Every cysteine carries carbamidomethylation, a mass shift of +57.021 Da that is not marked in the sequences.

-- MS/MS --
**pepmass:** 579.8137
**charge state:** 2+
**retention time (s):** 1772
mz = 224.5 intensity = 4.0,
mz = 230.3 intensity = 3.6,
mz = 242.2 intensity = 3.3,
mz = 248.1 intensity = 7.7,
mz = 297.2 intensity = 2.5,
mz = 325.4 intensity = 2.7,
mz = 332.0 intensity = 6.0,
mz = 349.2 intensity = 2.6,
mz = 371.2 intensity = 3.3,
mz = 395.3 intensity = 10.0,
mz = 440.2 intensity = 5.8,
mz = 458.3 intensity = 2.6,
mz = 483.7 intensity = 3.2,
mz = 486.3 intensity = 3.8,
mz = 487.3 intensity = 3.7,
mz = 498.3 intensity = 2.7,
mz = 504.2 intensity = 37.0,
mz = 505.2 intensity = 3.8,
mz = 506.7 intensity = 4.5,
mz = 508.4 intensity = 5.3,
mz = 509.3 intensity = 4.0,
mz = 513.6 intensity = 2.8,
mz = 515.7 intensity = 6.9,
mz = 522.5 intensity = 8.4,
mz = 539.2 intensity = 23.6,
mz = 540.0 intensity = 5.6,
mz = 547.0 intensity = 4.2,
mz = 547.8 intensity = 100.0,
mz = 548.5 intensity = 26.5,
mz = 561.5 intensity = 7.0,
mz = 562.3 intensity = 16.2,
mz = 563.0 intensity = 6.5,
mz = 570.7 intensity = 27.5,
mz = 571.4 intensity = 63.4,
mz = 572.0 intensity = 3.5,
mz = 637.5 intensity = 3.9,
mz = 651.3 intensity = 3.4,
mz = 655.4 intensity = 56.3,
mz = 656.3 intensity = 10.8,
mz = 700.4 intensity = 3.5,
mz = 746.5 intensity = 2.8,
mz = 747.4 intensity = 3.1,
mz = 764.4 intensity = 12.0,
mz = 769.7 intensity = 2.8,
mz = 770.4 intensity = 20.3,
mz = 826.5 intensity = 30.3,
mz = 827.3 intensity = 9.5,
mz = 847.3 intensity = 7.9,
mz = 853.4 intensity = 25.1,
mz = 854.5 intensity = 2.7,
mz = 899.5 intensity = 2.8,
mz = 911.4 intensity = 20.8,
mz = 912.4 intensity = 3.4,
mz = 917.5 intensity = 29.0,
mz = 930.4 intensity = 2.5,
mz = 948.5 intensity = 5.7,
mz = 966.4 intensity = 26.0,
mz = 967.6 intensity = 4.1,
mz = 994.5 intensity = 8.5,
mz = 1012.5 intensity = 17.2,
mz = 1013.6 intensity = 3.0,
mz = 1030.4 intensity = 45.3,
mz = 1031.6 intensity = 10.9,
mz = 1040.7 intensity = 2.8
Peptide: KLM(ox)DFLFTK - very strong
Formula: C55H87N11O14S | Monoisotopic mass: 1157.6155 Da | Mass error: -2.3 ppm | Bonds covered: 8 of 8 | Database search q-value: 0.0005 | Protein match: Sodium-driven chloride bicarbonate exchanger (Slc4a10, Q5DTL9) | Organism: Mus musculus | Precursor neutral mass: 1157.613 Da | Stretches of unproven order: none
Peaks accounted for:
m/z 242.2: b2
m/z 248.1: y2
m/z 371.2: b3-H2O
m/z 395.3: y3
m/z 486.3: b4-H2O
m/z 504.2: b4
m/z 505.2: b4 iso1
m/z 508.4: y4
m/z 515.7: y8++
m/z 570.7: p-H2O++
m/z 651.3: b5
m/z 655.4: y5
m/z 656.3: y5 iso1
m/z 746.5: b6-H2O
m/z 747.4: b6-NH3
m/z 764.4: b6
m/z 770.4: y6
m/z 911.4: b7
m/z 912.4: b7 iso1
m/z 917.5: y7
m/z 994.5: b8-H2O
m/z 1012.5: b8
m/z 1013.6: b8 iso1
m/z 1030.4: y8
m/z 1031.6: y8 iso1

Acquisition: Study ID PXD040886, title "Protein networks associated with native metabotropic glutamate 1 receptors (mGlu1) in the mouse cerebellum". In terms of species, the sample is from Mus musculus. The proteins underwent trypsin digestion. The instrument in this experiment was LTQ Orbitrap; ions were fragmented by CID. The fragment scans are low resolution (about ±0.5 m/z).